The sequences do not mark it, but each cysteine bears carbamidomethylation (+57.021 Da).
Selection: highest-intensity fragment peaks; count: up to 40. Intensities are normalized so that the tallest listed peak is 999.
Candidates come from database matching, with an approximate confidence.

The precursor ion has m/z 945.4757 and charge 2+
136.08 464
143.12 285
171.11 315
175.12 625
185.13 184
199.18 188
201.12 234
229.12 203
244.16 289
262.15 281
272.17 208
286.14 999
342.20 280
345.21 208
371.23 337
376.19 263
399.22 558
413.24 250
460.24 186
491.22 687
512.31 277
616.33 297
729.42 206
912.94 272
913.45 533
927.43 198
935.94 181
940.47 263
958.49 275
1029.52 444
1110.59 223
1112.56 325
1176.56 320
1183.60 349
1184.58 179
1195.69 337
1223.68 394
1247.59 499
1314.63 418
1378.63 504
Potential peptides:
#1 AVDLLMAM[Oxidation]ANDLGVDTPK (confidence 99%)
Modified residues: oxidation on M8
Formula: C80H136N20O28S2
Monoisotopic mass: 1888.9274 Da
Mass error: +5.0 ppm
Explained intensity: 60%
Cleavages seen: 13 of 17
Taxon: Moorella thermoacetica
Measured neutral mass: 1888.937 Da
Order not fixed by the main ion series: A1-V2, N10-D11, G13-V14, P17-K18
Matched peaks: 286.14 [b3] | 399.22 [b4] | 1378.63 [y13] | 1247.59 [y12] | 1029.52 [y10] | 1314.63 [y13-CH4SO] | 1183.60 [y12-CH4SO] | 371.23 [a4] | 1112.56 [y11-CH4SO] | 1176.56 [y11] | 171.11 [b2] | 616.33 [y6] | 244.16 [y2] | 143.12 [a2] | 342.20 [int. DLL] | 512.31 [b5] | 958.49 [y9] | 940.47 [y9-H2O] | 201.12 [int. DL-CO] | 345.21 [y3] | 729.42 [y7] | 229.12 [int. DL] | 460.24 [y4]

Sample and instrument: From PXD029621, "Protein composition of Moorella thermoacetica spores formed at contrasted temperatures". The sample comes from Moorella thermoacetica ATCC 39073. Conditions of this sample: strain: ATCC 39073; material: spores; treatment: sporulation at 55 °C; medium: meat liver agar; extract: total spore protein extract. Proteins were cut into peptides with trypsin. Mass spectrometer Exactive Plus, fragmentation HCD.